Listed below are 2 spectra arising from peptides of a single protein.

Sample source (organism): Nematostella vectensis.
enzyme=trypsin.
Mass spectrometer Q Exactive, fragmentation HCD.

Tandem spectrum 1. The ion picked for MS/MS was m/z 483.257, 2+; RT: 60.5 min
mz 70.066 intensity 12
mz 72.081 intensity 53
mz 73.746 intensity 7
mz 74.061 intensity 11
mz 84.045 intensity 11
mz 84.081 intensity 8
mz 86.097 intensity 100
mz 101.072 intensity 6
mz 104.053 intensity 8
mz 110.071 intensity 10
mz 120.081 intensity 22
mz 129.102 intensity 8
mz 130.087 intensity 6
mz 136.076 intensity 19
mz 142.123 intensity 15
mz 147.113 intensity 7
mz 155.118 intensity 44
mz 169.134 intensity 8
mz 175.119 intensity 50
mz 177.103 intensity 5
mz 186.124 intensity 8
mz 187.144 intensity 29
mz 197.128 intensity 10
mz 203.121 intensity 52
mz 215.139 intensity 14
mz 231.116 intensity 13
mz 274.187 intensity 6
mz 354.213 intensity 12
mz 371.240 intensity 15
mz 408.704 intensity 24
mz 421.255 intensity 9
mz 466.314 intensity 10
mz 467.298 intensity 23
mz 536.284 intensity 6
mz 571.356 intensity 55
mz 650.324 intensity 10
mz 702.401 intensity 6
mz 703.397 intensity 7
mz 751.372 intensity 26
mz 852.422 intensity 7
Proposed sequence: LTTNDFVR (very high)
Peak assignments: 175.119: y1, 274.187: y2, 421.255: y3, 536.284: y4, 650.324: y5, 751.372: y6, 852.422: y7, 215.139: b2, 197.128: b2-H2O, 187.144: a2, 72.081: imm. V, 74.061: imm. T, 86.097: imm. L/I, 120.081: imm. F

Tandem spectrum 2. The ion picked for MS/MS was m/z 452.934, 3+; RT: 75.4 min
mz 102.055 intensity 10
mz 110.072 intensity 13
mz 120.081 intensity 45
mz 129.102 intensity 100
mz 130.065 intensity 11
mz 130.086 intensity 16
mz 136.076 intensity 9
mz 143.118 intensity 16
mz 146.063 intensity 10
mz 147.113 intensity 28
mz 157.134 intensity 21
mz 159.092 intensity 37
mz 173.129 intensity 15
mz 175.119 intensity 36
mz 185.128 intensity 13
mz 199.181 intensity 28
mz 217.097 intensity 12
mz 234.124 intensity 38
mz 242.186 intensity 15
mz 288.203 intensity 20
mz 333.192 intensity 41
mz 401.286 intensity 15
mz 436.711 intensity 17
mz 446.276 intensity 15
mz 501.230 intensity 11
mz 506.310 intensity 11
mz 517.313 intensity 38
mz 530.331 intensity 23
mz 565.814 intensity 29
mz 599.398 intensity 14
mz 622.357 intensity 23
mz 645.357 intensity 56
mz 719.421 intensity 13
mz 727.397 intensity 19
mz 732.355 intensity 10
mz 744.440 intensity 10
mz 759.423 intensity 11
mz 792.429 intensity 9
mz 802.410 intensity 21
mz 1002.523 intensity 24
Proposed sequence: ILKEEGGIALWK (very high)
Peak assignments: 147.113: y1, 333.192: y2, 446.276: y3, 517.313: y4, 744.440: y7, 1002.523: y9, 565.814: y10++, 622.357: y11++, 727.397: b7, 129.102: y1-H2O, 130.086: y1-NH3, 199.181: a2, 102.055: imm. E, 159.092: imm. W
Another precursor seems to contribute: NFDEILR, charge 2, m/z 453.74; its peaks: 175.119: y1, 288.203: y2, 401.286: y3, 530.331: y4, 645.357: y5, 732.355: b6, 792.429: y6

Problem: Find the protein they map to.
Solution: EF-hand domain-containing protein (NEMVEDRAFT_v1g184535, A7S1I1).

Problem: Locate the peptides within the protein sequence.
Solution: LTTNDFVR (425-432), ILKEEGGIALWK (584-595).

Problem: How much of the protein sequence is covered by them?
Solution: They cover 3% of the protein, 20 of its 694 residues.